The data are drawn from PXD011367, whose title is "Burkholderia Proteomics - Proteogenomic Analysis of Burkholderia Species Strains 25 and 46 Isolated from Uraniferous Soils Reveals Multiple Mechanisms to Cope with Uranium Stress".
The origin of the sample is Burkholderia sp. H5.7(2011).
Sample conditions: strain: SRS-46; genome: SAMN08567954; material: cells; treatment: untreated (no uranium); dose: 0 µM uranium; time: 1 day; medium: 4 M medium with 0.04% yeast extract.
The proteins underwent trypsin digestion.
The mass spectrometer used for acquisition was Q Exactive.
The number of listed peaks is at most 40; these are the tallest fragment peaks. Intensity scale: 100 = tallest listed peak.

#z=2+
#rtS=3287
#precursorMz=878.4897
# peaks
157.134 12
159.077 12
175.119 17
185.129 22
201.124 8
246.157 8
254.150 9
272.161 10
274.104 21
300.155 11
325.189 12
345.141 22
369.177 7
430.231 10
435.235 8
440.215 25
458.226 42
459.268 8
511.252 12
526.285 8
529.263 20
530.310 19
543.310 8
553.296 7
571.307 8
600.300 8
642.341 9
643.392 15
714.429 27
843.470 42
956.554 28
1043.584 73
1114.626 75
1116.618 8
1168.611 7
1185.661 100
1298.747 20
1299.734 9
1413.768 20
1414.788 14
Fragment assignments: 1185.661 = y12, 1114.626 = y11, 1043.584 = y10, 458.226 = b5, 843.470 = y8, 956.554 = y9, 714.429 = y7, 440.215 = b5-H2O, 185.129 = b2, 345.141 = int(ASAD), 274.104 = int(SAD), 1413.768 = y14, 1298.747 = y13, 530.310 = y5, 175.119 = y1, 643.392 = y6, 325.189 = b4-H2O, 157.134 = a2, 159.077 = int(AS), 300.155 = int(ADI), 272.161 = b3, 430.231 = a5, 254.150 = b3-H2O, 642.341 = b7, 459.268 = y4, 571.307 = b6, 246.157 = y2, 201.124 = int(SL), 553.296 = b6-H2O
Top hit: IASADIAASLEALANVAR
Confidence: very high, 99%
Next best: none in contention
PTMs: none | Formula: C75H130N22O26 | Precursor error: +6.9 ppm | Bond coverage: 15 of 17 | Observed mass: 1754.965 Da